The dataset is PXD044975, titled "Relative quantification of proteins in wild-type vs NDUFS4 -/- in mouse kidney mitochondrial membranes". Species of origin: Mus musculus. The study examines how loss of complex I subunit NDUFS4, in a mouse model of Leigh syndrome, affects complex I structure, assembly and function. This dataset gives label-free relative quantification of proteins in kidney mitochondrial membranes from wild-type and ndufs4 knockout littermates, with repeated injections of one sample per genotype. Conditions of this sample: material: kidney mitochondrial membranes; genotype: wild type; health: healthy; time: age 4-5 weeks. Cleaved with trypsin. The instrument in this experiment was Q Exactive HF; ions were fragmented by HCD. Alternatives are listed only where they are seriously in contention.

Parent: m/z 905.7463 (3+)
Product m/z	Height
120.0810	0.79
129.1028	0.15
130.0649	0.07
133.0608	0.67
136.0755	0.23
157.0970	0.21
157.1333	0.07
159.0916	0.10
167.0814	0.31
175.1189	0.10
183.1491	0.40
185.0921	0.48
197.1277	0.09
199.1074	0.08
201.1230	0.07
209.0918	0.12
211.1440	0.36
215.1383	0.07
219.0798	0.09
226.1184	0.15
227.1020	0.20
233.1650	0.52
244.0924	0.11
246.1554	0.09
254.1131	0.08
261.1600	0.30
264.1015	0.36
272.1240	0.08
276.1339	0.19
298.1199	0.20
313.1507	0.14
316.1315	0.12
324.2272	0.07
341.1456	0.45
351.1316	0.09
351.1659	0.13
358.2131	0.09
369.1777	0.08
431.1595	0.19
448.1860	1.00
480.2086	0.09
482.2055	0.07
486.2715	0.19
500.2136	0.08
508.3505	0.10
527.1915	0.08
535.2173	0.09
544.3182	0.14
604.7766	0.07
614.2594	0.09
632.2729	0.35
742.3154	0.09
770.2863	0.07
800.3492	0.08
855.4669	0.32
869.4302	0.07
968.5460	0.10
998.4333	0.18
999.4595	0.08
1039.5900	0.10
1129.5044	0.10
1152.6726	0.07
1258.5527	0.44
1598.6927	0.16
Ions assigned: [(133.0608, "y1 +N"), (264.1015, "y2 +M"), (351.1316, "y3 +S"), (448.1860, "y4 +P"), (535.2173, "y5 +S"), (632.2729, "y6 +P"), (261.1600, "b2 +FI"), (869.4302, "b7"), (1129.5044, "b9 +EM"), (1258.5527, "b10 +E"), (1598.6927, "b13 +PEN"), (431.1595, "y4-NH3"), (614.2594, "y6-H2O"), (742.3154, "y7-H2O"), (233.1650, "a2"), (157.0970, "internal PS-CO"), (167.0814, "internal PS-H2O"), (183.1491, "internal PL-CO"), (185.0921, "internal PS"), (199.1074, "internal EP-CO"), (209.0918, "internal EP-H2O"), (211.1440, "internal PL"), (219.0798, "internal SM"), (226.1184, "internal QP"), (227.1020, "internal EP"), (244.0924, "internal EN"), (254.1131, "internal SPS-H2O"), (272.1240, "internal SPS"), (276.1339, "internal FQ"), (298.1199, "internal PSM-H2O"), (313.1507, "internal QPS"), (316.1315, "internal PSM"), (341.1456, "internal PEN"), (358.2131, "internal PLF"), (369.1777, "internal PSPS"), (486.2715, "internal PLFQ"), (500.2136, "internal PSPSM"), (527.1915, "internal HEME"), (120.0810, "immonium F"), (159.0916, "immonium W")]
Call: FILDGWHEMEPENPLFQPSPSMN
P(correct): 99%
Modifications: none
Calculated mass: 2714.2145 Da
Precursor error: +0.9 ppm
Bonds covered: 11 of 22
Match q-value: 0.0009
Protein: Hydroxyacyl-coenzyme A dehydrogenase, mitochondrial (Hadh, Q61425)
Residues: 272-294
Species: Mus musculus
Observed mass: 2714.217 Da
Specificity: one end was not made by the enzyme
Stretches of unproven order: F1-I2, L3-H7, E8-M9, P11-N13, P14-Q17